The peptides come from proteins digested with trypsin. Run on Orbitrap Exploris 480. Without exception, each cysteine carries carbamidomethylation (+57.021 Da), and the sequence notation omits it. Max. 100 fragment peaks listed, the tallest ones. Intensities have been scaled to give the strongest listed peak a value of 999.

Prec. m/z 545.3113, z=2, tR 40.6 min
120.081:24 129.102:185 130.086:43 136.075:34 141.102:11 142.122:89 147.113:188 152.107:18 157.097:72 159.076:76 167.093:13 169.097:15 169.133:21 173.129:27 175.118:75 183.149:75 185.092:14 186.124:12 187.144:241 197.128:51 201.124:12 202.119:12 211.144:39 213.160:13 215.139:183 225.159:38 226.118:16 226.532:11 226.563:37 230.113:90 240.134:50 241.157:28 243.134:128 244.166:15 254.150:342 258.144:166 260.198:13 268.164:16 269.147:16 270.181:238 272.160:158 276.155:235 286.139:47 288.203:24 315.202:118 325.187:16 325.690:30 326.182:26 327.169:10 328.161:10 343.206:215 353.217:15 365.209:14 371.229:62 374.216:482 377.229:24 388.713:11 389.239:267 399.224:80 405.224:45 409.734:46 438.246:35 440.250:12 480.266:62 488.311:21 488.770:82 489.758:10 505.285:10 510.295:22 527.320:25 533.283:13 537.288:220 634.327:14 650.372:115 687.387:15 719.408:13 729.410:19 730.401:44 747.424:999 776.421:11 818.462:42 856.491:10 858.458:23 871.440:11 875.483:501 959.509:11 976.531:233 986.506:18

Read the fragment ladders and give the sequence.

A neutral mass of 1088.608 Da follows from the precursor at m/z 545.3113 with charge 2+.

Start at 19.018 (water plus a proton) and follow the y series from the C-terminus:
y1 175.118: +156.100 = R
y3 343.206: +168.088 = a gap consistent with A + P
y4 480.266: +137.060 = H
y5 537.288: +57.022 = G
y6 650.372: +113.084 = L/I
y8 818.462: +168.090 = a gap consistent with A + P
y9 875.483: +57.021 = G
y10 976.531: +101.048 = T
Gap between the last y ion and the whole peptide (MH+): 113.08 = L/I

b series, read from the N-terminus, starting from a proton (1.007):
b2 215.139: +214.132 = a gap consistent with L/I + T
b3 272.160: +57.021 = G
b5 440.250: +168.090 = a gap consistent with A + P

So far the sequence reads LTG{168.090}LGH{168.088}R, with masses in place of the unread parts. Leu and Ile weigh the same, so both are written L.

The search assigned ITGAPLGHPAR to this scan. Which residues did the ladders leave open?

AP accounts for the 168.090 gap (calc. 168.090).
PA accounts for the 168.088 gap (calc. 168.090).
Its calculated mass is 1088.609 Da, and the precursor gives 1088.608.

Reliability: 99%
Peak labels:
* 141.102 = int(AP-CO)
* 159.076 = int(TG)
* 169.097 = int(AP)
* 175.118 = y1
* 183.149 = int(PL-CO)
* 187.144 = a2
* 197.128 = b2-H2O
* 211.144 = int(PL)
* 215.139 = b2
* 226.118 = int(GAP)
* 230.113 = int(TGA)
* 244.166 = a3
* 254.150 = b3-H2O
* 268.164 = int(PLG)
* 269.147 = y5++
* 272.160 = b3
* 325.187 = b4-H2O
* 325.690 = y6++
* 326.182 = y3-NH3
* 343.206 = y3
* 365.209 = b8-H2O++
* 405.224 = int(PLGH)
* 409.734 = y8++
* 438.246 = y9++
* 440.250 = b5
* 480.266 = y4
* 488.770 = y10++
* 537.288 = y5
* 650.372 = y6
* 729.410 = b8-H2O
* 730.401 = y7-NH3
* 818.462 = y8
* 858.458 = y9-NH3
* 875.483 = y9
* 959.509 = y10-NH3
* 976.531 = y10